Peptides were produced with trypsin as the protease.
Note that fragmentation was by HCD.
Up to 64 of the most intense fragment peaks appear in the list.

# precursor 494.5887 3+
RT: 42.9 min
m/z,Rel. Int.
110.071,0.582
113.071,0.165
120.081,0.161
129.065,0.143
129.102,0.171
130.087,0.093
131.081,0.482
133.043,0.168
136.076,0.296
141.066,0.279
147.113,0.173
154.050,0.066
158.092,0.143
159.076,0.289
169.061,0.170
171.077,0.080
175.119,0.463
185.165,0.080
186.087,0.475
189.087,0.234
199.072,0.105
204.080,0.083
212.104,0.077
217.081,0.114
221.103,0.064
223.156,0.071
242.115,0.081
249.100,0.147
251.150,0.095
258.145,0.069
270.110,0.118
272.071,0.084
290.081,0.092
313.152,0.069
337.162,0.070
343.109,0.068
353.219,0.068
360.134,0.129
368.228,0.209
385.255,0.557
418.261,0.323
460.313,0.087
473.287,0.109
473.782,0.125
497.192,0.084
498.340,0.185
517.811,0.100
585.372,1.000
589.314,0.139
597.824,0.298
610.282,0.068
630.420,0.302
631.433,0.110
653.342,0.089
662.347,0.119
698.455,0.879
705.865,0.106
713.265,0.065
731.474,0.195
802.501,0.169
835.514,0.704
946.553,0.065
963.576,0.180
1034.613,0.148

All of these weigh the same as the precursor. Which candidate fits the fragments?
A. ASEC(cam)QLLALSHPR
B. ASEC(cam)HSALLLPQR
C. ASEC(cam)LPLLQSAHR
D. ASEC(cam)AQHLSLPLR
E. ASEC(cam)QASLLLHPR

Answer: D, ASEC(cam)AQHLSLPLR. For the b and y ions, the match counts are 7 for A, 7 for B, 7 for C, 14 for D and 9 for E.

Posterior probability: 99%
Interpreted peaks: 175.119 (y1 +R) | 385.255 (y3 +PL) | 498.340 (y4 +L) | 585.372 (y5 +S) | 698.455 (y6 +L) | 835.514 (y7 +H) | 418.261 (y7++) | 963.576 (y8 +Q) | 1034.613 (y9 +A) | 517.811 (y9++) | 597.824 (y10++ +C(cam)) | 662.347 (y11++ +E) | 705.865 (y12++ +S) | 159.076 (b2 +AS) | 158.092 (y1-NH3) | 368.228 (y3-NH3) | 946.553 (y8-NH3) | 473.287 (y8-H2O++) | 473.782 (y8-NH3++) | 589.314 (y10-NH3++) | 653.342 (y11-H2O++) | 141.066 (b2-H2O) | 270.110 (b3-H2O) | 131.081 (a2) | 189.087 (internal-SE-CO) | 199.072 (internal-SE-H2O) | 217.081 (internal-SE) | 223.156 (internal-HL-CO) | 251.150 (internal-HL) | 272.071 (internal-EC(cam)-H2O) | 290.081 (internal-EC(cam)) | 337.162 (internal-AQH) | 360.134 (internal-C(cam)AQ) | 497.192 (internal-C(cam)AQH) | 110.071 (imm. H) | 133.043 (imm. C(cam))